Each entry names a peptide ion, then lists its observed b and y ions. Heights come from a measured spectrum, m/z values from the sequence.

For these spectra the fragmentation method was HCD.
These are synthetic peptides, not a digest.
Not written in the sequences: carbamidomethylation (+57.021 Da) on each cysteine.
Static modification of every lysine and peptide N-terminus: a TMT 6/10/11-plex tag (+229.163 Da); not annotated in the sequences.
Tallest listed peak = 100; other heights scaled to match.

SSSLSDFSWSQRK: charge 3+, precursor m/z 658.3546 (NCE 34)
266.692 2 y2 2+
317.202 15 b1
330.721 3 y3 2+
374.237 4 y4 2+
376.276 38 y1
404.234 11 b2
467.277 6 y5 2+
491.266 24 b3
510.793 4 y6 2+
584.327 71 y7 2+
604.350 17 b4
641.841 2 y8 2+
660.435 1 y3
685.357 6 y9 2+
691.382 11 b5
741.899 5 y10 2+
747.467 7 y4
785.415 7 y11 2+
799.394 6 b12 2+
806.409 100 b6
828.931 10 y12 2+
933.547 6 y5
953.478 14 b7
1020.579 7 y6
1040.510 22 b8
1167.647 8 y7
1226.589 2 b9
1282.674 5 y8
1313.621 2 b10
1369.706 11 y9
1441.680 3 b11

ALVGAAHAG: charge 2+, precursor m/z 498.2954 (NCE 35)
147.076 1 y2
284.135 18 y3
301.207 4 b1
355.172 2 y4
414.291 6 b2
425.261 38 b7 2+
460.779 12 b8 2+
483.231 1 y6
513.360 7 b3
570.381 12 b4
641.418 40 b5
712.456 100 b6

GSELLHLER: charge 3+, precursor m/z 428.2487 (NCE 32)
175.119 24 y1
277.656 69 y4 2+
287.192 2 b1
304.162 15 y2
334.198 9 y5 2+
374.224 10 b2
390.740 2 y6 2+
417.246 66 y3
433.750 8 b6 2+
490.292 1 b7 2+
503.266 100 b3
554.305 83 y4
554.814 1 b8 2+
616.350 90 b4
667.389 21 y5
729.434 40 b5
780.473 3 y6

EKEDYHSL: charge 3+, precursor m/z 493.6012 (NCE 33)
110.071 38 immonium H
132.102 6 y1
219.134 13 y2
356.193 3 y3
358.739 1 b2 2+
423.260 2 b3 2+
480.774 100 b4 2+
519.256 4 y4
562.305 84 b5 2+
630.835 18 b6 2+
674.351 2 b7 2+
960.540 1 b4
1123.604 1 b5

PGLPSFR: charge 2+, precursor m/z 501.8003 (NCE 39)
175.119 80 y1
322.187 7 y2
327.223 2 b1
384.244 32 b2
409.219 1 y3
497.328 100 b3
506.272 32 y4
594.381 3 b4
619.356 6 y5
676.378 14 y6
681.413 41 b5